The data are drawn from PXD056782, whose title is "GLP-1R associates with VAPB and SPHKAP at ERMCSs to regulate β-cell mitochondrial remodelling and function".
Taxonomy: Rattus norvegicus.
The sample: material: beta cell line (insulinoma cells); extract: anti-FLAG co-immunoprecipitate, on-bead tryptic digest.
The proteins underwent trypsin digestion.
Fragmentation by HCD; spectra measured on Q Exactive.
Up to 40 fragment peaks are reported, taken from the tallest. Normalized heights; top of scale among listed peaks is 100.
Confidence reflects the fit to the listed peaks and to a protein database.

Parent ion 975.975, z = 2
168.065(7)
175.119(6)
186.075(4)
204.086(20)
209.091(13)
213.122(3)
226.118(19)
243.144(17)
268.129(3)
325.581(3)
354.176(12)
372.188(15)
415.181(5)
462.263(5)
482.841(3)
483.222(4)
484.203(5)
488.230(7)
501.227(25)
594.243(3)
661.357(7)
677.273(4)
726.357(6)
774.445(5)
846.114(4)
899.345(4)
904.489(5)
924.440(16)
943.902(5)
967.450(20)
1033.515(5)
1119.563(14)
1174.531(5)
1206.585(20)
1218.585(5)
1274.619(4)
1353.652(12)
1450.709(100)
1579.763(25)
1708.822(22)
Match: NKEEPFSSEEIQASLSR, 99%
PTMs: none; Cleavages seen: 10 of 16; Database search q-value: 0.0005; Measured neutral mass: 1949.935 Da
Peak assignments:
175.119,y1
226.118,b2-NH3
243.144,b2
354.176,b3-H2O
372.188,b3
462.263,y4
483.222,b4-H2O
484.203,b4-NH3
501.227,b4
661.357,y6
677.273,int PFSSEE
774.445,y7
967.450,prec-NH3++
1119.563,y10
1206.585,y11
1353.652,y12
1450.709,y13
1579.763,y14
1708.822,y15